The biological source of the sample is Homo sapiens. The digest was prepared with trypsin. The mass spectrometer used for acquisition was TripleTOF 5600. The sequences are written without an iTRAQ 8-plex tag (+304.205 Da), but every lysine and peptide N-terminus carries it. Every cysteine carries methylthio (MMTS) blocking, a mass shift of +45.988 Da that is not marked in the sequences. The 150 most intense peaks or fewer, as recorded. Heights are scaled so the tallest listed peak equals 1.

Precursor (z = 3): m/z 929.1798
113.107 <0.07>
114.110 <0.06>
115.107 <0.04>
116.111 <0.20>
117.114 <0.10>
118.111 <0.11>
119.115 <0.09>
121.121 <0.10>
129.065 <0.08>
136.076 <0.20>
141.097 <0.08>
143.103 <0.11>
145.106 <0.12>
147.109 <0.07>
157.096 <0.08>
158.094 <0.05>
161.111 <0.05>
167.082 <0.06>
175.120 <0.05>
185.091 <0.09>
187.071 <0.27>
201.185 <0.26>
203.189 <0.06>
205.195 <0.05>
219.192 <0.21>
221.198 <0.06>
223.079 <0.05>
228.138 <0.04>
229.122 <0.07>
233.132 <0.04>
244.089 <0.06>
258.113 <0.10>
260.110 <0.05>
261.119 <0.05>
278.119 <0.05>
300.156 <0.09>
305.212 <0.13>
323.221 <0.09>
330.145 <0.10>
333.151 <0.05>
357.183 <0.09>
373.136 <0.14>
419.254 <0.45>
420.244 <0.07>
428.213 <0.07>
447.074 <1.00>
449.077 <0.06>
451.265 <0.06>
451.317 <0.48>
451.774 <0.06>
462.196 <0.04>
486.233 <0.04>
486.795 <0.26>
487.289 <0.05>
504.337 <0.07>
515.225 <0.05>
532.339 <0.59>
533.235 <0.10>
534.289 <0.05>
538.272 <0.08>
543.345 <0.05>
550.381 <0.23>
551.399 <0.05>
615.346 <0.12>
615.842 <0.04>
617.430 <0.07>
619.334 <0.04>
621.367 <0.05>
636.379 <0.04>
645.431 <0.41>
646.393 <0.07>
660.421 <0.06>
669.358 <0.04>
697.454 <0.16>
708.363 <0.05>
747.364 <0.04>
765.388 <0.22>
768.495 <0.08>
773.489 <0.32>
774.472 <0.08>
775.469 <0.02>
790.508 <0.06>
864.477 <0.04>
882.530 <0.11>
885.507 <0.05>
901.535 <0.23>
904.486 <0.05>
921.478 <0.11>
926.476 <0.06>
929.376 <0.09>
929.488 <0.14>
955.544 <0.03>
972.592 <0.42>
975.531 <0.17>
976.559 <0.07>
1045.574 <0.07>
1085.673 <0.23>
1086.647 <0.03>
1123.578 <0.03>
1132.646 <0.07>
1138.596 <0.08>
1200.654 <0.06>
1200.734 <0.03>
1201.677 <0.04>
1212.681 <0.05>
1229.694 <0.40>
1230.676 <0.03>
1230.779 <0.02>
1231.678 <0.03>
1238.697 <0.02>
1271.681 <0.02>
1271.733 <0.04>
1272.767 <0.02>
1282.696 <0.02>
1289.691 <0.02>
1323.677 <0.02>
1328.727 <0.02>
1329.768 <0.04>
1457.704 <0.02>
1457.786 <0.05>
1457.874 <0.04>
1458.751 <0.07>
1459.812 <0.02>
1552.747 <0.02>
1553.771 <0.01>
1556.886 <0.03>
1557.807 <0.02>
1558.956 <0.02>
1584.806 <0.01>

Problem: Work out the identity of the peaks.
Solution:
- y_1+ +K, 451.317
- y_2+ +V, 550.381
- y_3+ +F, 697.454
- y_4+ +A, 768.495
- y_5+ +N, 882.530
- y_7+ +SY, 1132.646
- y_8+ +P, 1229.694
- y_8++, 615.346
- b_1+ +N, 419.254
- b_2+ +I, 532.339
- b_3+ +I, 645.431
- b_4+ +Q, 773.489
- b_5+ +Q, 901.535
- b_6+ +A, 972.592
- b_7+ +I, 1085.673
- b_9+ +DA, 1271.733
- b_10+ +G, 1328.727
- b_11+ +E, 1457.786
- b_12+ +V, 1556.886
- y_8-NH3+, 1212.681
- b_6-NH3+, 955.544
- a_2+, 504.337
- a_3+, 617.430
- AG internal, 129.065
- PS-CO internal, 157.096
- PS-H2O internal, 167.082
- PS internal, 185.091
- DA internal, 187.071
- AID internal, 300.156
- DAGE internal, 373.136
- QAID internal, 428.213
- PSYNA internal, 533.235
- imm(Y), 136.076
- intact tag, 305.212
- reporter ion, 113.107
- reporter ion, 114.110
- reporter ion, 115.107
- reporter ion, 116.111
- reporter ion, 117.114
- reporter ion, 118.111
- reporter ion, 119.115
- reporter ion, 121.121

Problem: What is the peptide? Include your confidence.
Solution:
1. NIIQQAIDAGEVPSYNAFVK: 99%

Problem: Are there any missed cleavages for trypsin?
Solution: No missed cleavages.

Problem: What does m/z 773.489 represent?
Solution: That's b_4+ at m/z 773.489, in other words the first 4 residues (NIIQ), charge 1+.